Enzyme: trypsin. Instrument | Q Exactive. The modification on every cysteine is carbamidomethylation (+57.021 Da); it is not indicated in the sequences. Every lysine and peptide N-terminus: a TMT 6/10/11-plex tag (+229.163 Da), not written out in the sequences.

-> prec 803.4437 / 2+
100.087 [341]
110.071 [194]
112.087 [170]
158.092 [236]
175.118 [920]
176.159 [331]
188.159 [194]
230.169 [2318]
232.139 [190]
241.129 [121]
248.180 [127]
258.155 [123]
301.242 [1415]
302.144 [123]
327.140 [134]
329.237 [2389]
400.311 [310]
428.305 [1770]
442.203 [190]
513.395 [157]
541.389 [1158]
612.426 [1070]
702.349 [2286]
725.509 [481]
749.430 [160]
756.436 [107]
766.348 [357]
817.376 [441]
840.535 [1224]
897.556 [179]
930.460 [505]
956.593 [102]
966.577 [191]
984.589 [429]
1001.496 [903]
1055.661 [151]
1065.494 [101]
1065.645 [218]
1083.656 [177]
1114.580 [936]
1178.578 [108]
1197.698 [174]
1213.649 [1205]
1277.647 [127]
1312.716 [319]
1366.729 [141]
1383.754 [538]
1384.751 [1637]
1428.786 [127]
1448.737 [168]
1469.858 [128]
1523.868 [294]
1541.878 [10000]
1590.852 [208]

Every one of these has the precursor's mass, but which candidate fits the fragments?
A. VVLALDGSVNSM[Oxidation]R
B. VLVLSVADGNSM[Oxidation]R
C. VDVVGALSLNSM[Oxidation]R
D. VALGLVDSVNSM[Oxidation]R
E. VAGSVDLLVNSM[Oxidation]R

A fits best.

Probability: 99%
What each peak is:
y1	175.118
y7	766.348
y10	1065.494
y11	1178.578
y12	1277.647
b1	329.237
b2	428.305
b3	541.389
b4	612.426
b5	725.509
b6	840.535
b7	897.556
b8	984.589
b9	1083.656
b10	1197.698
y1-NH3	158.092
y2-CH4SO	258.155
y7-CH4SO	702.349
y8-CH4SO	817.376
y9-CH4SO	930.460
y10-CH4SO	1001.496
y11-CH4SO	1114.580
y12-CH4SO	1213.649
b8-H2O	966.577
b9-H2O	1065.645
a1	301.242
a2	400.311
a3	513.395
a8	956.593
a9	1055.661
imm R-NH3	112.087
whole tag	230.169